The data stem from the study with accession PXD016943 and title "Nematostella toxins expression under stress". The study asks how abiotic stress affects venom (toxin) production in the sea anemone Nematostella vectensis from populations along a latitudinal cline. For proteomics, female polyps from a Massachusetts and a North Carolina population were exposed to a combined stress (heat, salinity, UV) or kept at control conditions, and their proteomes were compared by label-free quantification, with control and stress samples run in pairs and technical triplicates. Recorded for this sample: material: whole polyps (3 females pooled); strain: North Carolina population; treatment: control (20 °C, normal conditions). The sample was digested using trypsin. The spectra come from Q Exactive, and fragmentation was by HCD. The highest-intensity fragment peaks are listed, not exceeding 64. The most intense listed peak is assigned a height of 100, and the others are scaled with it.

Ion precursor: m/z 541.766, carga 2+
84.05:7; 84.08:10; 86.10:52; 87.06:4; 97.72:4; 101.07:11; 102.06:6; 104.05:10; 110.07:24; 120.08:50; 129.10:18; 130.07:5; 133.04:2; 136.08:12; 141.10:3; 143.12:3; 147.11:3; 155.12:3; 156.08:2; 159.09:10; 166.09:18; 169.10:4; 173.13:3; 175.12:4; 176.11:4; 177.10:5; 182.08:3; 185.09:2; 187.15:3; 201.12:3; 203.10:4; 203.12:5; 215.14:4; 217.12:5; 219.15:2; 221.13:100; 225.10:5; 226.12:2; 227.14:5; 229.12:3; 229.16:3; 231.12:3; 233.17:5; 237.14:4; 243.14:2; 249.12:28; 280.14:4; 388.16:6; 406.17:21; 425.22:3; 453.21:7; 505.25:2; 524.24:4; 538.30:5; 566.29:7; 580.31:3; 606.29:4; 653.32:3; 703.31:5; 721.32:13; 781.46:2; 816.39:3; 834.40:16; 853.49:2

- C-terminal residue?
  Tyrosine, i.e. Y.

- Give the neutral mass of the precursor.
  (m/z − 1.00728) × 2 = 1081.517 Da.

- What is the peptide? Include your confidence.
  TFIDTVHSY, very strong

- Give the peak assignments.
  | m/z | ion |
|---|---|
| 86.10 | imm L/I |
| 110.07 | imm H |
| 120.08 | imm F |
| 136.08 | imm Y |
| 173.13 | int. TV-CO |
| 182.08 | y1 |
| 201.12 | int. TV |
| 221.13 | a2 |
| 225.10 | int. HS |
| 229.12 | int. ID |
| 231.12 | b2-H2O |
| 237.14 | int. VH |
| 249.12 | b2 |
| 388.16 | y3-H2O |
| 406.17 | y3 |
| 425.22 | int. TVHS |
| 453.21 | int. DTVH |
| 505.25 | y4 |
| 606.29 | y5 |
| 703.31 | y6-H2O |
| 721.32 | y6 |
| 816.39 | y7-H2O |
| 834.40 | y7 |